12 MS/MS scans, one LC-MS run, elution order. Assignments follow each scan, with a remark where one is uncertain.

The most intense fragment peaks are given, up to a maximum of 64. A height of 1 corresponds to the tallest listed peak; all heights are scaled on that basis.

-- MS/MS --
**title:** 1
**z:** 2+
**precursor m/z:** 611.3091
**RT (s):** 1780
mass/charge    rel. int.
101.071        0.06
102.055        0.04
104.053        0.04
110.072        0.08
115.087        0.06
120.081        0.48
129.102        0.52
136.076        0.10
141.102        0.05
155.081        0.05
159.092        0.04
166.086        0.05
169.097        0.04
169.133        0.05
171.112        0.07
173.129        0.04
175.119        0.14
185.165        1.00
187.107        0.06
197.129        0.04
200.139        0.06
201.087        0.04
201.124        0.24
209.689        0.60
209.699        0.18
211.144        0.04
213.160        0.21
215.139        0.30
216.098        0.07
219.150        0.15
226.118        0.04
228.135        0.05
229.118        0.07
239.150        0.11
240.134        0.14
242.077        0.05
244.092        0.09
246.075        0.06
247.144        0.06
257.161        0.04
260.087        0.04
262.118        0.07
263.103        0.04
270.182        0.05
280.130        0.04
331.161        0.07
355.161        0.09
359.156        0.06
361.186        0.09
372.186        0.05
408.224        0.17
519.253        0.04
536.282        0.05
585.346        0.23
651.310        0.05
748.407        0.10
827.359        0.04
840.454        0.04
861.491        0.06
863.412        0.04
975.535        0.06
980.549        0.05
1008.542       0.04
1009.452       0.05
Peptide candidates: {"VLGSDVDQKNF": "fairly high"}
Theoretical neutral mass: 1220.6037 Da
Annotation: 101.071 (immonium Q), 120.081 (immonium F), 166.086 (y_1), 185.165 (a_2), 213.160 (b_2), 242.077 (int(GSD-H2O)), 260.087 (int(GSD)), 262.118 (y_2-H2O), 263.103 (y_2-NH3), 270.182 (b_3), 280.130 (y_2), 359.156 (int(GSDV)), 372.186 (int(DQK)), 408.224 (y_3), 519.253 (y_4-NH3), 536.282 (y_4), 651.310 (y_5), 1009.452 (y_9)

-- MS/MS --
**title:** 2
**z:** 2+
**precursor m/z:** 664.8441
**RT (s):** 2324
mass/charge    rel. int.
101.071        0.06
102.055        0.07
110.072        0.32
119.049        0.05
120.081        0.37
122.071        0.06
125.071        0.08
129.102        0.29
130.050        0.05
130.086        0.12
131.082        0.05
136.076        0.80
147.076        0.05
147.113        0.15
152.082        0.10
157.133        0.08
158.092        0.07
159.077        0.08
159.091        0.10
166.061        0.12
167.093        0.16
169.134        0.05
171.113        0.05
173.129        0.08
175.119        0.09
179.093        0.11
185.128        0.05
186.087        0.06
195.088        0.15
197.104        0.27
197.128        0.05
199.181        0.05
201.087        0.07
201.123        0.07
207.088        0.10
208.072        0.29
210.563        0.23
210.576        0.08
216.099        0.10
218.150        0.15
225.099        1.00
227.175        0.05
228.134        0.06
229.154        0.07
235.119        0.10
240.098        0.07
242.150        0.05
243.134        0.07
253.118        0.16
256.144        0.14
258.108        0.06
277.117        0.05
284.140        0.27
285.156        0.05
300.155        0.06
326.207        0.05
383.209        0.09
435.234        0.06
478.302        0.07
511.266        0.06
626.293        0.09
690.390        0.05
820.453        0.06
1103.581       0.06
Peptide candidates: {"SHPWVQDFIAK via the M+1 peak": "high"}
Theoretical neutral mass: 1326.6721 Da
Annotation: 101.071 (immonium Q), 110.072 (immonium H), 120.081 (immonium F), 129.102 (y_1-H2O), 130.086 (y_1-NH3), 147.113 (y_1), 159.091 (immonium W), 197.104 (a_2), 201.123 (y_2-NH3), 207.088 (b_2-H2O), 218.150 (y_2), 225.099 (b_2), 383.209 (int(PWV)), 478.302 (y_4), 511.266 (int(PWVQ)), 626.293 (int(PWVQD)), 820.453 (y_7), 1103.581 (y_9)

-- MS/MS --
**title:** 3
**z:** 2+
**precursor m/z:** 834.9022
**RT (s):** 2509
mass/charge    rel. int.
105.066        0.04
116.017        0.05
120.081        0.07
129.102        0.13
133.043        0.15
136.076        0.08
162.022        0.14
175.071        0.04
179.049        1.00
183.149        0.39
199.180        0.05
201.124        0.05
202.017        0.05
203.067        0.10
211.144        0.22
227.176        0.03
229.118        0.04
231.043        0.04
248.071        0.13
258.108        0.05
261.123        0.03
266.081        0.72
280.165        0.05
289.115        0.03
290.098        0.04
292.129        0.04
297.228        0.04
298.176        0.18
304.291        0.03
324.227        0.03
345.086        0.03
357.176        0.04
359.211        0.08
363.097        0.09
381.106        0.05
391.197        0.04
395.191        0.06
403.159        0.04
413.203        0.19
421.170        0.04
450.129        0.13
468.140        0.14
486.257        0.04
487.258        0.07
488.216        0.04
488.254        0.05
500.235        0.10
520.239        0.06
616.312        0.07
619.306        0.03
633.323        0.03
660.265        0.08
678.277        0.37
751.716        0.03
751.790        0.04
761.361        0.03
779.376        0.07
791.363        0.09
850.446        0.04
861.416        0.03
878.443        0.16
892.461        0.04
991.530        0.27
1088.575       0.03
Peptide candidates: {"KMVEQYVLPISDSC[+57.0215]": "high"}
Theoretical neutral mass: 1667.7899 Da
Annotation: 133.043 (immonium C(cam)), 136.076 (immonium Y), 175.071 (int(SD-CO)), 179.049 (y_1), 183.149 (int(LP-CO)), 201.124 (int(IS)), 203.067 (int(SD)), 211.144 (int(LP)), 229.118 (int(VE)), 248.071 (y_2-H2O), 258.108 (int(EQ)), 266.081 (y_2), 280.165 (int(PIS-H2O)), 290.098 (int(SDS)), 292.129 (int(QY)), 298.176 (int(PIS)), 324.227 (int(LPI)), 357.176 (int(VEQ)), 359.211 (b_3), 363.097 (y_3-H2O), 381.106 (y_3), 391.197 (int(QYV)), 403.159 (int(EQY-H2O)), 413.203 (int(PISD)), 421.170 (int(EQY)), 450.129 (y_4-H2O), 468.140 (y_4), 487.258 (b_8-H2O++), 488.216 (int(MVEQ)), 488.254 (b_4), 500.235 (int(PISDS)), 520.239 (int(VEQY)), 616.312 (b_5), 660.265 (y_6-H2O), 678.277 (y_6), 761.361 (b_6-H2O), 779.376 (b_6), 791.363 (y_7), 850.446 (a_7), 861.416 (b_7-NH3), 878.443 (b_7), 991.530 (b_8), 1088.575 (b_9)

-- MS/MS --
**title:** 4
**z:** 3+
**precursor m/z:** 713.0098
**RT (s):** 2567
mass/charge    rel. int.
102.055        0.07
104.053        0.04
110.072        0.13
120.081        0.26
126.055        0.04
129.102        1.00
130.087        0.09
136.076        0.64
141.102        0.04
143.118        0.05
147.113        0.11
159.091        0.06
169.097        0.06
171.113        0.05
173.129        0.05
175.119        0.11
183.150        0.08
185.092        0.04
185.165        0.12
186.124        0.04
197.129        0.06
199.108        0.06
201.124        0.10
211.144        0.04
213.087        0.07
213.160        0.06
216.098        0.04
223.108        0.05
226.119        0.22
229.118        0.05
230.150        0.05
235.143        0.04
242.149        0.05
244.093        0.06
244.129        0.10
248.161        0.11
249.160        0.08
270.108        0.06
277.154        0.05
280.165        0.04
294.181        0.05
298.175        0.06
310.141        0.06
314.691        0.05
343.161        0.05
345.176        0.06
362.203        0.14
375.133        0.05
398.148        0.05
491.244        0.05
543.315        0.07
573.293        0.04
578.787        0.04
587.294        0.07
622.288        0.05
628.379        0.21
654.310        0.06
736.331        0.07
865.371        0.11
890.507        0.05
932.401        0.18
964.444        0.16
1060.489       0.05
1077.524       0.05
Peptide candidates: {"PPDGSLSYDKIVENMENTK": "high"}
Theoretical neutral mass: 2136.0045 Da
Annotation: 102.055 (immonium E), 104.053 (immonium M), 129.102 (y_1-H2O), 130.087 (y_1-NH3), 136.076 (immonium Y), 147.113 (y_1), 230.150 (y_2-H2O), 248.161 (y_2), 270.108 (int(PDG)), 310.141 (b_3), 343.161 (int(VEN)), 345.176 (y_3-NH3), 362.203 (y_3), 375.133 (int(ENM)), 491.244 (y_4), 578.787 (b_11-NH3++), 587.294 (b_11++), 622.288 (y_5), 654.310 (b_7), 736.331 (y_6), 865.371 (y_7), 932.401 (b_9), 964.444 (y_8), 1060.489 (b_10), 1077.524 (y_9)

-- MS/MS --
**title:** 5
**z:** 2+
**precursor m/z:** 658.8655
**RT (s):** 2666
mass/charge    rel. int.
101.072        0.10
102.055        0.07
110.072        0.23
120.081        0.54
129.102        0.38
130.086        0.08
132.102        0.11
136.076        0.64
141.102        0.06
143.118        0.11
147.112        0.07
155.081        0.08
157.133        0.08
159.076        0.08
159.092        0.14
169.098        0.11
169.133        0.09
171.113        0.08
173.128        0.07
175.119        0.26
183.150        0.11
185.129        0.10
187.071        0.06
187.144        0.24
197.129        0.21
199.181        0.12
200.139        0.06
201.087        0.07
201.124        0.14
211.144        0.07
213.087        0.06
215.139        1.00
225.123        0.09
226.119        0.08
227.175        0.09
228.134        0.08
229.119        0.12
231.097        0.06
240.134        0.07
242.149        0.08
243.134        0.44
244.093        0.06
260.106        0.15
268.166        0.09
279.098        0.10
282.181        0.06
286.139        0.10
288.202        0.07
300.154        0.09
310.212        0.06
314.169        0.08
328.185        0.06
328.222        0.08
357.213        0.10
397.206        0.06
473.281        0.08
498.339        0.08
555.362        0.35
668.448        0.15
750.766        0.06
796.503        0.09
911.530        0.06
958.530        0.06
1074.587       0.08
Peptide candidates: {"ELYDQLGPIIR": "high"}
Theoretical neutral mass: 1315.7136 Da
Annotation: 101.072 (immonium Q), 102.055 (a_1), 136.076 (immonium Y), 175.119 (y_1), 215.139 (a_2), 225.123 (b_2-H2O), 243.134 (b_2), 268.166 (int(LGP)), 288.202 (y_2), 498.339 (y_4), 555.362 (y_5), 668.448 (y_6), 796.503 (y_7), 911.530 (y_8), 1074.587 (y_9)

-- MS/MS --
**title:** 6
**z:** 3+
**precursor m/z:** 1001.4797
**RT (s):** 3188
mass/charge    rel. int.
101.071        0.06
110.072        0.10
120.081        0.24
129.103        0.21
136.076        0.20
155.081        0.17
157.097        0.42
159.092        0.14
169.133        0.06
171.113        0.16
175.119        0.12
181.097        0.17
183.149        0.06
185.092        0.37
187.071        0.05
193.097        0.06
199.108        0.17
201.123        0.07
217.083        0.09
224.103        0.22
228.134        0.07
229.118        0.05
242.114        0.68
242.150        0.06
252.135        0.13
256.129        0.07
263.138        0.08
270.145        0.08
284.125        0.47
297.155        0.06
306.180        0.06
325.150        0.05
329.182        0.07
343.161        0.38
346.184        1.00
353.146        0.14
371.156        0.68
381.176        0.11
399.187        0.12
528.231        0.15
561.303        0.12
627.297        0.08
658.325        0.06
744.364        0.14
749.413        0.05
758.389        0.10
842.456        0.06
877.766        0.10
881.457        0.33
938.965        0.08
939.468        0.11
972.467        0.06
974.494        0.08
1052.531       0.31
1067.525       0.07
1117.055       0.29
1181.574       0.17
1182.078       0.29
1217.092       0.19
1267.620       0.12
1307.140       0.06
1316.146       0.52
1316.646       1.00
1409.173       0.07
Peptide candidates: {"SPGEPTAEEVGADFVSLTWQRPVSDGGGR via the M+1 peak": "high"}
Theoretical neutral mass: 3000.4213 Da
Annotation: 101.071 (immonium Q), 120.081 (immonium F), 155.081 (int(PG)), 157.097 (a_2), 159.092 (immonium W), 171.113 (int(PT-CO)), 175.119 (y_1), 181.097 (int(PT-H2O)), 185.092 (b_2), 187.071 (int(GE)), 199.108 (int(PT)), 201.123 (int(SL)), 224.103 (b_3-H2O), 228.134 (int(VGA)), 229.118 (int(EV)), 242.114 (b_3), 252.135 (int(PTA-H2O)), 270.145 (int(PTA)), 284.125 (int(PGE)), 343.161 (a_4), 346.184 (y_4), 353.146 (b_4-H2O), 371.156 (b_4), 381.176 (int(PGEP)), 399.187 (int(EPTA)), 528.231 (int(PTAEE)), 627.297 (int(PTAEEV)), 658.325 (y_12++), 744.364 (y_8), 758.389 (y_14++), 881.457 (y_16++), 938.965 (y_17++), 939.468 (y_17++ isotope), 974.494 (y_18++), 1052.531 (y_20++), 1117.055 (y_21++), 1181.574 (y_22++), 1182.078 (y_22++ isotope), 1217.092 (y_23++), 1267.620 (y_24++), 1307.140 (y_25-H2O++), 1316.146 (y_25++), 1316.646 (y_25++ isotope), 1409.173 (y_27++)

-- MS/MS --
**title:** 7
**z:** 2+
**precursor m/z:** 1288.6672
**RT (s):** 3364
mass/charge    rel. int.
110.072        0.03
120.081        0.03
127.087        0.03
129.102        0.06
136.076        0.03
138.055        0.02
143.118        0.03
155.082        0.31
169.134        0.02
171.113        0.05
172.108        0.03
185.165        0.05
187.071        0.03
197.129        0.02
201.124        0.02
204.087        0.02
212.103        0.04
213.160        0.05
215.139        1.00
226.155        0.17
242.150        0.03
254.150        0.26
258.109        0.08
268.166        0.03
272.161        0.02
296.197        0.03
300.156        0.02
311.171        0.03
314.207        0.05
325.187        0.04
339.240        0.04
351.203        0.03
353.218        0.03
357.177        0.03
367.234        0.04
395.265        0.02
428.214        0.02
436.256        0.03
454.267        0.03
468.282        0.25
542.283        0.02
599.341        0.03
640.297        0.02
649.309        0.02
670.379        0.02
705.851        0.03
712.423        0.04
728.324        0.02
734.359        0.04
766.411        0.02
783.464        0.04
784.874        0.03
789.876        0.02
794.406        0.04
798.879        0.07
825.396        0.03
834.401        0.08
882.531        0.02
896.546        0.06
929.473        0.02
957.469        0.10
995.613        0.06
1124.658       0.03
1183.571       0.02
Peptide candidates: {"VLTVEDHYPEGGLGEAVAASLPGVPV": "fairly high"}
Theoretical neutral mass: 2575.3170 Da
Annotation: 110.072 (immonium H), 127.087 (int(PG-CO)), 136.076 (immonium Y), 143.118 (int(GL-CO)), 155.082 (int(PG)), 171.113 (int(GL)), 185.165 (a_2), 187.071 (int(EG)), 197.129 (y_2-H2O), 201.124 (int(TV)), 213.160 (b_2), 215.139 (y_2), 242.150 (int(AVA)), 254.150 (int(PGV)), 258.109 (int(GEA)), 268.166 (int(LPG)), 272.161 (int(ASL)), 296.197 (b_3-H2O), 300.156 (int(LGE)), 314.207 (b_3), 351.203 (int(PGVP)), 353.218 (y_4-H2O), 357.177 (int(EGGL)), 367.234 (int(LPGV)), 395.265 (b_4-H2O), 468.282 (y_5), 705.851 (b_13++), 734.359 (b_14++), 766.411 (a_7), 789.876 (b_15-H2O++), 794.406 (b_7), 798.879 (b_15++), 825.396 (b_16-H2O++), 834.401 (b_16++), 929.473 (a_8), 957.469 (b_8), 1183.571 (b_10)

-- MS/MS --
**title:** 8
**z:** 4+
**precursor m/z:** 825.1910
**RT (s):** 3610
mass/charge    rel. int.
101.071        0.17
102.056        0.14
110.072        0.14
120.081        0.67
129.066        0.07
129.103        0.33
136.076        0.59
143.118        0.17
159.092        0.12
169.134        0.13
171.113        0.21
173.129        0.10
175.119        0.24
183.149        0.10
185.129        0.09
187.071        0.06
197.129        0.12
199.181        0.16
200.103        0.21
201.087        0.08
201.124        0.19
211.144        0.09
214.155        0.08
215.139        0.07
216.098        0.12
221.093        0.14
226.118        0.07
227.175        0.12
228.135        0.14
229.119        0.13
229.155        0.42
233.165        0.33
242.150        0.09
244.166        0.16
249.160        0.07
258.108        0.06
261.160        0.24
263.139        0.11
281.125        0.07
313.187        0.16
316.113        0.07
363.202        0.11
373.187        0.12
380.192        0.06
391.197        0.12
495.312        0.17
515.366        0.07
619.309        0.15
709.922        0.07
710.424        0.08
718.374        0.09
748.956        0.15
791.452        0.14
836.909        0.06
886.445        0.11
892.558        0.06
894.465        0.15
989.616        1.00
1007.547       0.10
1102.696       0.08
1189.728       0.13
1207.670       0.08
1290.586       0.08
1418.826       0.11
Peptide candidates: {"AVGYVEVAGEDAELAQLYGATSLPTYLVIKR via the M+1 peak": "fairly high"}
Theoretical neutral mass: 3295.7340 Da
Annotation: 101.071 (immonium Q), 102.056 (immonium E), 136.076 (immonium Y), 143.118 (a_2), 171.113 (b_2), 175.119 (y_1), 228.135 (b_3), 258.108 (int(AGE)), 313.187 (int(LAQ)), 316.113 (int(EDA)), 363.202 (a_4), 373.187 (b_4-H2O), 391.197 (b_4), 495.312 (y_8++), 515.366 (y_4), 619.309 (b_6), 709.922 (y_13++), 710.424 (y_13++ isotope), 718.374 (b_7), 791.452 (y_14++), 892.558 (y_7), 989.616 (y_8), 1102.696 (y_9), 1189.728 (y_10), 1290.586 (b_13), 1418.826 (y_13)

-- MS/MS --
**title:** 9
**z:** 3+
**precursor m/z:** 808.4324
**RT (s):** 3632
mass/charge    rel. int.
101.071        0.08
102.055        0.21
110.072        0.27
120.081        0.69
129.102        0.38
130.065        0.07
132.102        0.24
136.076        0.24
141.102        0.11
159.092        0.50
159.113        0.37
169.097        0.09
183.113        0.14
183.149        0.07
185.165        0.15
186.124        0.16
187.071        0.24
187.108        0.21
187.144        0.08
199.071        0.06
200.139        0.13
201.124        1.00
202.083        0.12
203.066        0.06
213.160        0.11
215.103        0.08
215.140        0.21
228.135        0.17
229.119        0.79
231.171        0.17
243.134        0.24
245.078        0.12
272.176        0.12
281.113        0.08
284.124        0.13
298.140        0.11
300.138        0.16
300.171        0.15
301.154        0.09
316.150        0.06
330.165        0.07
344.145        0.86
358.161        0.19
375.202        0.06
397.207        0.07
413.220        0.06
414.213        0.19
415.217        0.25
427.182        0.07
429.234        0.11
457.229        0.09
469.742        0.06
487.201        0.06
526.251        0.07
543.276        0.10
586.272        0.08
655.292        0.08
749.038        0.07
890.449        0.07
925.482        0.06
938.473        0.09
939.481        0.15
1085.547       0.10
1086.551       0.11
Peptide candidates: {"VIEDEESAKPPQVRLEVDNVR via the M+1 peak": "very low"}
Annotation: 101.071 (immonium Q), 102.055 (immonium E), 185.165 (a_2), 213.160 (b_2), 414.213 (y_7-NH3++), 429.234 (a_4), 457.229 (b_4), 586.272 (b_5)

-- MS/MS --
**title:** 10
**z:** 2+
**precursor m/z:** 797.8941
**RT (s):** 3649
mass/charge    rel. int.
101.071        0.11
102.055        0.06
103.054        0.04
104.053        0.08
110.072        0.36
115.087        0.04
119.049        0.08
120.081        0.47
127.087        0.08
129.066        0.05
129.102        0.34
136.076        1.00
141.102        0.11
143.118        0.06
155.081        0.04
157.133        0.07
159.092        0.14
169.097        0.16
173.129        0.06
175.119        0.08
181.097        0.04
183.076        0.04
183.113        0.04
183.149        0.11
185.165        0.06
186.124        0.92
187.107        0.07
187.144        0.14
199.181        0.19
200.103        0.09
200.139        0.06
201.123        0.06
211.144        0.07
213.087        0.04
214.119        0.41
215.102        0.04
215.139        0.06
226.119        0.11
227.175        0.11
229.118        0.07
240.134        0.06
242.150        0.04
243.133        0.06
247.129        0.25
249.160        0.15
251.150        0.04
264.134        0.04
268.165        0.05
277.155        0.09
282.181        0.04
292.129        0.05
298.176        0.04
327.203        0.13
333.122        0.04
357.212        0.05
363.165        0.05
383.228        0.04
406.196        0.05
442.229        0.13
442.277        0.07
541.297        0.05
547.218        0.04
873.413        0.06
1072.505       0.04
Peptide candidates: {"NVIDVSNMAQYLID": "high"}
Theoretical neutral mass: 1593.7709 Da
Annotation: 101.071 (immonium Q), 104.053 (immonium M), 136.076 (immonium Y), 169.097 (int(VS-H2O)), 186.124 (a_2), 187.107 (int(VS)), 199.181 (int(LI-CO)), 200.103 (int(AQ)), 214.119 (b_2), 215.102 (int(DV)), 227.175 (int(LI)), 229.118 (y_2-H2O), 247.129 (y_2), 249.160 (int(YL-CO)), 264.134 (int(QY-CO)), 277.155 (int(YL)), 292.129 (int(QY)), 327.203 (b_3), 333.122 (int(SNM)), 363.165 (int(AQY)), 442.229 (b_4), 541.297 (b_5), 873.413 (b_8), 1072.505 (b_10)

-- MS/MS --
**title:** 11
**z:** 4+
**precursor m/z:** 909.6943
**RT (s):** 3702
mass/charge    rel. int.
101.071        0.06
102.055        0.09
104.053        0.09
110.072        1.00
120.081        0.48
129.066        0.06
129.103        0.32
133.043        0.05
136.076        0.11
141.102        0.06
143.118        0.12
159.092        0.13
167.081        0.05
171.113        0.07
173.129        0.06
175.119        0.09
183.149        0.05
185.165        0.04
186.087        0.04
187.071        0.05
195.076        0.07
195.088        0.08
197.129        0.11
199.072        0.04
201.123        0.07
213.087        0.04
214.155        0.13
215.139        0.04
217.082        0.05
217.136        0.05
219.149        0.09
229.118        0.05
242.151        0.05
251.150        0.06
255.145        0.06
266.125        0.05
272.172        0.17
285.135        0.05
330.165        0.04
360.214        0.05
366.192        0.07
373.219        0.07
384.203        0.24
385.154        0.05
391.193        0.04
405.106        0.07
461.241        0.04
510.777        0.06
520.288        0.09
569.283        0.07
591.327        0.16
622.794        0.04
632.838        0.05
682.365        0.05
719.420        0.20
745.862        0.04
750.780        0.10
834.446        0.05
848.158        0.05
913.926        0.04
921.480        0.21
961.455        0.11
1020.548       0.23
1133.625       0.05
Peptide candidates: {"VFHGQLWDELHQMGFTVETDMIVSDKAFTPR via the M+1 peak": "high"}
Theoretical neutral mass: 3633.7385 Da
Annotation: 101.071 (immonium Q), 102.055 (immonium E), 104.053 (immonium M), 110.072 (immonium H), 120.081 (immonium F), 159.092 (immonium W), 173.129 (int(TV-CO)), 175.119 (y_1), 186.087 (int(GQ)), 195.088 (int(HG)), 199.072 (int(TD-H2O)), 201.123 (int(TV)), 214.155 (int(QL-CO)), 217.082 (int(TD)), 219.149 (a_2), 229.118 (int(VE)), 242.151 (int(QL)), 251.150 (int(LH)), 255.145 (y_2-NH3), 266.125 (int(HQ)), 272.172 (y_2), 285.135 (int(FH)), 330.165 (int(TVE)), 360.214 (y_6++), 366.192 (b_3-H2O), 373.219 (y_3), 384.203 (b_3), 461.241 (y_8++), 510.777 (y_9++), 520.288 (y_4), 569.283 (b_5), 591.327 (y_5), 632.838 (y_11++), 682.365 (b_6), 719.420 (y_6), 745.862 (b_12++), 834.446 (y_7), 921.480 (y_8), 1020.548 (y_9), 1133.625 (y_10)

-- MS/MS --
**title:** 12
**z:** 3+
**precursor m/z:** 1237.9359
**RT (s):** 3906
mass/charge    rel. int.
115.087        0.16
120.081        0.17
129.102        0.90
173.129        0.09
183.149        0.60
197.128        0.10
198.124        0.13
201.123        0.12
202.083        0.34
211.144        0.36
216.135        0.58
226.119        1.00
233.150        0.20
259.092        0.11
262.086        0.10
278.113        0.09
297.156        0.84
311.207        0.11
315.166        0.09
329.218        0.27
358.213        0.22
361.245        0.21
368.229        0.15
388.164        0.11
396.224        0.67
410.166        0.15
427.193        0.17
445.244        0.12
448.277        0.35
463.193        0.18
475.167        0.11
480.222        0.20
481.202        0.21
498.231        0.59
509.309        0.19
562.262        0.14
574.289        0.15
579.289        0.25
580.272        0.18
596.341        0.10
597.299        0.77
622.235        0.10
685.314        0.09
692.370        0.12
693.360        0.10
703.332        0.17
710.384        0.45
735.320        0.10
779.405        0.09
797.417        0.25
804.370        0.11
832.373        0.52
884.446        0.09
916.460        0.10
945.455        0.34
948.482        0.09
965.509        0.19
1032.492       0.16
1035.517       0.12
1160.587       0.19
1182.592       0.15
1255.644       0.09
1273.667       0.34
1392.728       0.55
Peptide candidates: {"SNPQAVLSSVMETC[+57.0215]LNSLDSSVPIFSEEEISKIT": "fairly high"}
Theoretical neutral mass: 3710.7907 Da
Annotation: 120.081 (immonium F), 202.083 (b_2), 233.150 (y_2), 297.156 (int(PQA)), 311.207 (int(ISK-H2O)), 315.166 (int(LNS)), 329.218 (int(ISK)), 358.213 (int(PIF)), 361.245 (y_3), 388.164 (int(C[+57.0215]LN)), 396.224 (int(PQAV)), 410.166 (b_4-NH3), 427.193 (b_4), 445.244 (int(PIFS)), 448.277 (y_4), 475.167 (int(SEEE)), 480.222 (b_5-H2O), 481.202 (b_5-NH3), 498.231 (b_5), 509.309 (int(PQAVL)), 574.289 (int(PIFSE)), 579.289 (b_6-H2O), 580.272 (b_6-NH3), 596.341 (int(PQAVLS)), 597.299 (b_6), 692.370 (b_7-H2O), 693.360 (b_7-NH3), 703.332 (int(PIFSEE)), 710.384 (b_7), 779.405 (b_8-H2O), 797.417 (b_8), 884.446 (b_9), 948.482 (y_8), 965.509 (b_10-H2O), 1035.517 (y_9), 1182.592 (y_10), 1392.728 (y_12)

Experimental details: Sampled organism(s): Macrostomum lignano. Conditions of this sample: strain: DV1. Proteins were digested with trypsin. Spectra were acquired by HCD fragmentation; the instrument was Q Exactive.